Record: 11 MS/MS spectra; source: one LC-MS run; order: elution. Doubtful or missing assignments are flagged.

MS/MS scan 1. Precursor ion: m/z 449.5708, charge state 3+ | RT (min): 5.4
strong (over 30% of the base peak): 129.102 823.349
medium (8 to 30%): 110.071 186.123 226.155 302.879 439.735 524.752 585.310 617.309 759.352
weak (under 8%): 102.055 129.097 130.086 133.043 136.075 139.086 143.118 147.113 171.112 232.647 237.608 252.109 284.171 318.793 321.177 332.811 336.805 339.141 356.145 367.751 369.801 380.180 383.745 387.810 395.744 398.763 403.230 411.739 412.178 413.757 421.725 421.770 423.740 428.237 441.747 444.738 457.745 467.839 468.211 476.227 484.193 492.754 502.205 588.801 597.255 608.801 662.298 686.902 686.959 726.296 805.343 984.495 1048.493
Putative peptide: LGKPKPEEM(+15.99)SSK
Confidence in the match: confident
Calculated monoisotopic mass: 1345.6912 Da; Neutral mass: 1345.691 Da
Ions assigned:
- 102.055: imm(E)
- 129.102: y1-H2O
- 130.086: y1-NH3
- 143.118: a2
- 147.113: y1
- 171.112: b2
- 321.177: y3
- 356.145: internal-PEE
- 380.180: y7-CH4SO++
- 412.178: y7++
- 428.237: parent-CH4SO+++
- 468.211: y4
- 476.227: y8++
- 492.754: y9-CH4SO++
- 524.752: y9++
- 585.310: y11-CH4SO++
- 588.801: y10++
- 597.255: y5
- 608.801: y11-NH3++
- 617.309: y11++
- 662.298: y6-CH4SO
- 726.296: y6
- 759.352: y7-CH4SO
- 805.343: y7-H2O
- 823.349: y7
- 984.495: y9-CH4SO
- 1048.493: y9

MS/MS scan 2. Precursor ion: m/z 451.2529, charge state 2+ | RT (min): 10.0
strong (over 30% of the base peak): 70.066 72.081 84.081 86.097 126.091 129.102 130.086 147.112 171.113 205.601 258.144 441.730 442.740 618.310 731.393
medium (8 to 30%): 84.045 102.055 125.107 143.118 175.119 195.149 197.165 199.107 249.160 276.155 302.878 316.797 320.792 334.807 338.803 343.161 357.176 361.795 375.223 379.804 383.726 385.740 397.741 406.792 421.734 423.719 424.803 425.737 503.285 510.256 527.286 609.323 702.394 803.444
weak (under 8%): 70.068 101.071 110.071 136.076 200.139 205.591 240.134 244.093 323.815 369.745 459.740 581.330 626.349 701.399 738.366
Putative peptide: (+42.01)-KLDQVEK
Confidence in the match: probable
Calculated monoisotopic mass: 900.4916 Da; Neutral mass: 900.491 Da
Ions assigned:
- 72.081: imm(V)
- 84.045: imm(E-H2O)
- 84.081: imm(K-NH3)
- 86.097: imm(L/I)
- 101.071: imm(Q)
- 102.055: imm(E)
- 129.102: y1-H2O
- 130.086: y1-NH3
- 143.118: a1
- 147.112: y1
- 171.113: b1
- 258.144: y2-H2O
- 276.155: y2
- 343.161: internal-DQV
- 357.176: internal-LDQ
- 375.223: y3
- 442.740: parent-NH3++
- 503.285: y4
- 510.256: b4-NH3
- 527.286: b4
- 609.323: b5-NH3
- 618.310: y5
- 626.349: b5
- 731.393: y6
- 738.366: b6-NH3

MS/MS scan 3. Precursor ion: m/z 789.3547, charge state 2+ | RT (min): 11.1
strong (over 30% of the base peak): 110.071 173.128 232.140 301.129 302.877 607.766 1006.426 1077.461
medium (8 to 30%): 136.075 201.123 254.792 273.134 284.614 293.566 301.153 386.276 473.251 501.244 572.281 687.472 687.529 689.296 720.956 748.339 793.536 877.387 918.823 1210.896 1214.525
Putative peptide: TVYHAEEIQC(+57.02)N(+0.98)GR
Confidence in the match: confident
Calculated monoisotopic mass: 1576.6940 Da; Neutral mass: 1576.695 Da
Ions assigned:
- 110.071: imm(H)
- 136.075: imm(Y)
- 173.128: a2
- 201.123: b2
- 232.140: y2
- 273.134: internal-YH-CO
- 301.129: internal-YH
- 473.251: a4
- 501.244: b4
- 572.281: b5
- 607.766: y10++
- 689.296: y11++
- 748.339: y6
- 877.387: y7
- 1006.426: y8
- 1077.461: y9
- 1214.525: y10

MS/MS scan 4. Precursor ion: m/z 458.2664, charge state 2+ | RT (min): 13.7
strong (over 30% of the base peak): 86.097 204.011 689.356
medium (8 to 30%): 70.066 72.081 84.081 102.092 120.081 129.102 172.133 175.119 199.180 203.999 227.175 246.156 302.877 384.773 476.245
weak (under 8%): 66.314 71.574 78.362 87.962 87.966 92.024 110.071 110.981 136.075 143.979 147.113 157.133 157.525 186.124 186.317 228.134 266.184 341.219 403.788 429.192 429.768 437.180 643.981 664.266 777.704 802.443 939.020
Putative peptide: ILNVTQ(+0.98)AR
Confidence in the match: confident
Calculated monoisotopic mass: 914.5185 Da; Neutral mass: 914.518 Da
Ions assigned:
- 72.081: imm(V)
- 86.097: imm(L/I)
- 175.119: y1
- 199.180: a2
- 227.175: b2
- 228.134: internal-LN
- 246.156: y2
- 341.219: b3
- 476.245: y4
- 689.356: y6
- 802.443: y7

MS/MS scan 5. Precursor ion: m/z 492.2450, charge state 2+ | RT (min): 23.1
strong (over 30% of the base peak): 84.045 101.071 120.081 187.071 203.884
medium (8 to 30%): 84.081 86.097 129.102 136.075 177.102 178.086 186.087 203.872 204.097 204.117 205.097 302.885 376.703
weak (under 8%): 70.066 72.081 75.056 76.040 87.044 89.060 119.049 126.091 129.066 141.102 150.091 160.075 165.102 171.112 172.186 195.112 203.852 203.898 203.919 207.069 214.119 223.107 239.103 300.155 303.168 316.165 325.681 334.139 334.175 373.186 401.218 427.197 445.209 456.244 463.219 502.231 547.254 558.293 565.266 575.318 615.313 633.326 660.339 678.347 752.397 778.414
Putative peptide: (+42.01)-YKELGFQG
Confidence in the match: probable
Calculated monoisotopic mass: 982.4760 Da; Neutral mass: 982.475 Da
Ions assigned:
- 76.040: y1
- 84.045: imm(E-H2O)
- 84.081: imm(K-NH3)
- 86.097: imm(L/I)
- 101.071: imm(Q)
- 120.081: imm(F)
- 136.075: imm(Y)
- 178.086: a1
- 186.087: y2-H2O
- 187.071: y2-NH3
- 204.097: y2
- 300.155: internal-ELG
- 316.165: b2-H2O
- 334.139: y3-NH3
- 334.175: b2
- 445.209: b3-H2O
- 463.219: b3
- 558.293: b4-H2O
- 615.313: b5-H2O
- 633.326: b5
- 778.414: y7

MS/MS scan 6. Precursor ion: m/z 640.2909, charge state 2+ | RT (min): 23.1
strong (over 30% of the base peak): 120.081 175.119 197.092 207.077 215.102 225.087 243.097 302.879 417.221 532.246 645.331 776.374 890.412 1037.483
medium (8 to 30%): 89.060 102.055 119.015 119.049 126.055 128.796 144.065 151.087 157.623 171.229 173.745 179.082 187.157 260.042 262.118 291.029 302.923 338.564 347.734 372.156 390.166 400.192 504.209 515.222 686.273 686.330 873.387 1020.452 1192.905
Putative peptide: (+42.01)-EAFNMIDQNR
Confidence in the match: probable
Calculated monoisotopic mass: 1278.5663 Da; Neutral mass: 1278.567 Da
Ions assigned:
- 102.055: imm(E)
- 120.081: imm(F)
- 144.065: a1
- 175.119: y1
- 215.102: a2
- 225.087: b2-H2O
- 243.097: b2
- 262.118: internal-FN
- 372.156: b3-H2O
- 390.166: b3
- 400.192: y3-NH3
- 417.221: y3
- 504.209: b4
- 515.222: y4-NH3
- 532.246: y4
- 645.331: y5
- 776.374: y6
- 873.387: y7-NH3
- 890.412: y7
- 1020.452: y8-NH3
- 1037.483: y8

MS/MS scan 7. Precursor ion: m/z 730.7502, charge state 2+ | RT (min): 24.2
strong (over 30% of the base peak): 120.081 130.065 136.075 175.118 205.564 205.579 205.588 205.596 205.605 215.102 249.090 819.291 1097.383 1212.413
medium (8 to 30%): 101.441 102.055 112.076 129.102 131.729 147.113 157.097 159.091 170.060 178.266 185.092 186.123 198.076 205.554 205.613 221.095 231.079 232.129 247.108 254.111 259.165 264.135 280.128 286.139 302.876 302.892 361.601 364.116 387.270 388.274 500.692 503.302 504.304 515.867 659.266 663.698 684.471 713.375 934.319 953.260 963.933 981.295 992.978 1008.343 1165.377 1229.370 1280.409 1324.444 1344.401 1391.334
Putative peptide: M(+15.99)TDYDC(+57.02)EFENV with a sodium ion in place of a proton (+21.982 Da) (unlocalised)
Confidence in the match: probable
Neutral mass: 1459.486 Da
Ions assigned:
- 102.055: imm(E)
- 120.081: imm(F)
- 136.075: imm(Y)
- 185.092: b2-CH4SO
- 215.102: y2-NH3
- 221.095: a2
- 231.079: b2-H2O
- 232.129: y2
- 249.090: b2
- 364.116: b3
- 659.266: y5
- 819.291: y6
- 934.319: y7
- 953.260: b7
- 1097.383: y8
- 1165.377: b9-CH4SO
- 1212.413: y9
- 1229.370: b9

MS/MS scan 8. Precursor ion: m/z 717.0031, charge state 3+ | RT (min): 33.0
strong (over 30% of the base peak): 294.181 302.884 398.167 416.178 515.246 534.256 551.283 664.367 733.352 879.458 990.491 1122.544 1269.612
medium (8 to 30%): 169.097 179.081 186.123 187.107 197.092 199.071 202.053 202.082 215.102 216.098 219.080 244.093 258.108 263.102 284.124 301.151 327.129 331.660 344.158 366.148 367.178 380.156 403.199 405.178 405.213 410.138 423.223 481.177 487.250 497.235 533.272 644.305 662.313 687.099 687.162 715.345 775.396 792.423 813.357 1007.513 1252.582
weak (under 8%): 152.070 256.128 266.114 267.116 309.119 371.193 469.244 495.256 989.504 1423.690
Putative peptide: (+42.01)-ATSNVFAM(+15.99)FDQSQIQEFK
Confidence in the match: probable
Calculated monoisotopic mass: 2147.9834 Da; Neutral mass: 2147.987 Da
Ions assigned:
- 187.107: a2
- 197.092: b2-H2O
- 202.082: internal-SN
- 215.102: b2
- 216.098: internal-QS
- 219.080: internal-AM(+15.99)
- 244.093: internal-DQ
- 258.108: internal-QE
- 263.102: internal-FD
- 284.124: b3-H2O
- 294.181: y2
- 301.151: internal-SNV
- 344.158: internal-QSQ
- 366.148: internal-FAM(+15.99)
- 371.193: internal-IQE
- 398.167: b4-H2O
- 405.178: internal-QEF
- 405.213: y3-H2O
- 410.138: internal-M(+15.99)FD
- 416.178: b4
- 423.223: y3
- 481.177: internal-AM(+15.99)FD
- 487.250: a5
- 495.256: y8-H2O++
- 497.235: b5-H2O
- 515.246: b5
- 533.272: y4-H2O
- 534.256: y4-NH3
- 551.283: y4
- 644.305: b6-H2O
- 662.313: b6
- 664.367: y5
- 715.345: b7-H2O
- 733.352: b7
- 775.396: y6-NH3
- 792.423: y6
- 879.458: y7
- 989.504: y8-H2O
- 990.491: y8-NH3
- 1007.513: y8
- 1122.544: y9
- 1252.582: y10-NH3
- 1269.612: y10
- 1423.690: y12-CH4SO

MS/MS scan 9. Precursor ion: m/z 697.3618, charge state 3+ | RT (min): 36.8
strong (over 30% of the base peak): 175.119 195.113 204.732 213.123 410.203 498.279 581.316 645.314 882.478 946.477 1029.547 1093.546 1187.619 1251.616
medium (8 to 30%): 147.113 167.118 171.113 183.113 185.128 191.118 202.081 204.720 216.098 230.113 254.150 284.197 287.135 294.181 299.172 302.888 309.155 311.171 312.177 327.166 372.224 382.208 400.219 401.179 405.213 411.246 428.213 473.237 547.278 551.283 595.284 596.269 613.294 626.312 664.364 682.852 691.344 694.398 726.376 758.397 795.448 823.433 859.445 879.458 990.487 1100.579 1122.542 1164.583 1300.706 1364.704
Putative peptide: (+42.01)-LGNTQGIISAFSTIM(+15.99)SVHR
Confidence in the match: probable
Calculated monoisotopic mass: 2089.0626 Da; Neutral mass: 2089.064 Da
Ions assigned:
- 171.113: internal-GI
- 175.119: y1
- 185.128: a2
- 195.113: b2-H2O
- 213.123: b2
- 216.098: internal-NT
- 230.113: internal-TQ
- 284.197: internal-GII
- 287.135: internal-TQG
- 299.172: a3
- 309.155: b3-H2O
- 312.177: y2
- 327.166: b3
- 400.219: a4
- 401.179: internal-GNTQ
- 410.203: b4-H2O
- 411.246: y3
- 428.213: b4
- 498.279: y4
- 547.278: y9++
- 581.316: y5-CH4SO
- 595.284: b6-H2O
- 596.269: b6-NH3
- 613.294: b6
- 626.312: y11++
- 645.314: y5
- 682.852: y12++
- 694.398: y6-CH4SO
- 726.376: b7
- 758.397: y6
- 795.448: y7-CH4SO
- 859.445: y7
- 882.478: y8-CH4SO
- 946.477: y8
- 1029.547: y9-CH4SO
- 1093.546: y9
- 1100.579: y10-CH4SO
- 1164.583: y10
- 1187.619: y11-CH4SO
- 1251.616: y11
- 1300.706: y12-CH4SO
- 1364.704: y12

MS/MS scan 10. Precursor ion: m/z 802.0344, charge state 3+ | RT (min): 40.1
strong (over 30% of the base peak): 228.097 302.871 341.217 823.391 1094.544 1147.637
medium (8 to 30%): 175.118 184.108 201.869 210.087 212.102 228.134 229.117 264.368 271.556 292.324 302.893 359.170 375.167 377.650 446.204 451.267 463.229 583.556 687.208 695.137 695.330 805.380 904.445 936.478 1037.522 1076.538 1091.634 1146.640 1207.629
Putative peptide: (+42.01)-NAFAC(+57.02)FDEEAIGTIQEDYLR
Confidence in the match: probable
Calculated monoisotopic mass: 2403.0689 Da; Neutral mass: 2403.081 Da
Ions assigned:
- 175.118: y1
- 210.087: b2-H2O
- 228.097: b2
- 375.167: b3
- 446.204: b4
- 451.267: y3
- 695.330: y5
- 805.380: y6-H2O
- 823.391: y6
- 936.478: y7
- 1037.522: y8
- 1076.538: y9-H2O
- 1094.544: y9
- 1207.629: y10

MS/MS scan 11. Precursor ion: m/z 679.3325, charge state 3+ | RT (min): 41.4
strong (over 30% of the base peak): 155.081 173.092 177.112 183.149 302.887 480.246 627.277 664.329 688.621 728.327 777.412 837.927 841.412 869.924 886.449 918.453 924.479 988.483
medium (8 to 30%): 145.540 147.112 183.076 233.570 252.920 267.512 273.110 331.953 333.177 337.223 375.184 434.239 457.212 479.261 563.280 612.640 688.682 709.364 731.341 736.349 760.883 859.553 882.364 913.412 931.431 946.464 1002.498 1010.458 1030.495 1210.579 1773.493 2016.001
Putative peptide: unknown
Neutral mass: 2034.976 Da

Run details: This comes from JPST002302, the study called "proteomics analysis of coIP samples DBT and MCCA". The sample was taken from Mus musculus. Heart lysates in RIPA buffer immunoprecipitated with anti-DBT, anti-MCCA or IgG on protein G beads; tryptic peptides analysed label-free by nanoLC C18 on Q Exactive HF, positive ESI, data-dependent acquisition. enzyme=trypsin. Fragmentation method: HCD.